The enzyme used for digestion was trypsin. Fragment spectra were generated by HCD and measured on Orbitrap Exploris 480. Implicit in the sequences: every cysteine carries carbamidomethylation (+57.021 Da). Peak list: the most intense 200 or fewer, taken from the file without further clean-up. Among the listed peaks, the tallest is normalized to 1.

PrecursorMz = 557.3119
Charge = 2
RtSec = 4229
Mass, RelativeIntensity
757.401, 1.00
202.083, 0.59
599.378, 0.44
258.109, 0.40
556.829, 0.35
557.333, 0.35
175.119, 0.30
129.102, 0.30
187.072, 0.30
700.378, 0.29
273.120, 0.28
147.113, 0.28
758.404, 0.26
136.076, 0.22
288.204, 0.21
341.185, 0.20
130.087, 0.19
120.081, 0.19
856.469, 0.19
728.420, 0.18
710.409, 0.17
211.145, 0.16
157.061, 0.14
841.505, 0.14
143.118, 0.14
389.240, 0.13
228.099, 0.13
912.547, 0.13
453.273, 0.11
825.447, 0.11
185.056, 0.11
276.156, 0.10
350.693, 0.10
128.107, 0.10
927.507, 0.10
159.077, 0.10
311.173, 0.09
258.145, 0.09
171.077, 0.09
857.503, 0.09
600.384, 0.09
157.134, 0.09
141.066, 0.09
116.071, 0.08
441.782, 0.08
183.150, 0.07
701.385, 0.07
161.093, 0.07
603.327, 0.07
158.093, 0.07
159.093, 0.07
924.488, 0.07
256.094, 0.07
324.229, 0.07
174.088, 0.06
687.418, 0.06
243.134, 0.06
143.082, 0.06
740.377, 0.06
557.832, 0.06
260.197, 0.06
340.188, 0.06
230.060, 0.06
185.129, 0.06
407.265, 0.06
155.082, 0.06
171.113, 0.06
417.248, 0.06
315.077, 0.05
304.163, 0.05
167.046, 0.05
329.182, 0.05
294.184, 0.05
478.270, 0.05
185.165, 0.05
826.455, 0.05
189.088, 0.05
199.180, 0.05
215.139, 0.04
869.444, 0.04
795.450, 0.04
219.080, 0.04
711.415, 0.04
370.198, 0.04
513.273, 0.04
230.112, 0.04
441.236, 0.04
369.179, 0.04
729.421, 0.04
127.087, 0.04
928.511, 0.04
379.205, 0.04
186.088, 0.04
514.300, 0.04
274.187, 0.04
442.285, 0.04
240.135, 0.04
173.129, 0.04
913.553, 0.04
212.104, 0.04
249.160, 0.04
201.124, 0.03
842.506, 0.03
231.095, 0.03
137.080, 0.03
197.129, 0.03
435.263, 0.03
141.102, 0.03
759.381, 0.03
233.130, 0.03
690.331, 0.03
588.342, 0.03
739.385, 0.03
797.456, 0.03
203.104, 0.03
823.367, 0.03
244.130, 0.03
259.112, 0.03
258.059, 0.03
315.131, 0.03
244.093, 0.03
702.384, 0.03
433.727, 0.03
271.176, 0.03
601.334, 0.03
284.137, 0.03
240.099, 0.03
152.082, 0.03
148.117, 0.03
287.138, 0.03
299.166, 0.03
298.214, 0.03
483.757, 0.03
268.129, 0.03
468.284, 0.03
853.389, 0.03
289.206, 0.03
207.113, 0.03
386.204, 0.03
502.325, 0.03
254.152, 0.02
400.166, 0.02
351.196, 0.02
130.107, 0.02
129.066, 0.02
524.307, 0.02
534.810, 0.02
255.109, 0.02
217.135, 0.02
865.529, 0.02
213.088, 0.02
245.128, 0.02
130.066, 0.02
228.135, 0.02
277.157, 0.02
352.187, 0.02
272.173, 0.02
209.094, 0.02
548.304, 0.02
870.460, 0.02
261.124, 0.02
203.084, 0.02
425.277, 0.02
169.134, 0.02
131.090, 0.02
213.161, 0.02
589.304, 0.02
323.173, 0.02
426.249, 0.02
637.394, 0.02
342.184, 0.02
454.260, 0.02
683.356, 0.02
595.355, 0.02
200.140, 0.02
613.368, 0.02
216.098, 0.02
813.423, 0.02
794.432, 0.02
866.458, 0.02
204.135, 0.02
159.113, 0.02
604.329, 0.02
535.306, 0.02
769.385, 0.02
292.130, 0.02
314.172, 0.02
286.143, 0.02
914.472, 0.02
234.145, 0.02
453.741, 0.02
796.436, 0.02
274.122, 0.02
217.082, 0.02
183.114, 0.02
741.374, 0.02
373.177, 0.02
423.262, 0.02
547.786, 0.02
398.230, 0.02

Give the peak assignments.
129.102 = y_1-H2O | 130.087 = y_1-NH3 | 130.107 = y_1-H2O isotope | 131.090 = y_1-NH3 isotope | 147.113 = y_1 | 148.117 = y_1 isotope | 174.088 = a_2 | 185.056 = b_2-NH3 | 202.083 = b_2 | 203.084 = b_2 isotope | 245.128 = a_3 | 255.109 = b_3-H2O | 256.094 = b_3-NH3 | 258.145 = y_2-H2O | 273.120 = b_3 | 274.122 = b_3 isotope | 276.156 = y_2 | 277.157 = y_2 isotope | 314.172 = internal-ALE | 324.229 = internal-PLI | 340.188 = internal-LEP | 369.179 = b_4-NH3 | 386.204 = b_4 | 389.240 = y_3 | 453.273 = internal-LEPL | 502.325 = y_4 | 548.304 = p-H2O++ | 599.378 = y_5 | 600.384 = y_5 isotope | 710.409 = y_6-H2O | 711.415 = y_6-H2O isotope | 728.420 = y_6 | 729.421 = y_6 isotope | 841.505 = y_7 | 842.506 = y_7 isotope | 912.547 = y_8 | 913.553 = y_8 isotope

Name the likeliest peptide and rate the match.
SNALEPLIEK
Confidence: 99%

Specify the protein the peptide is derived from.
Fatty acid synthase (O01678), residues 1188 to 1197.

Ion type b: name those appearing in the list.
b2, b3 and b4.

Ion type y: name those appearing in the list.
y1, y2, y3, y4, y5, y6, y7 and y8.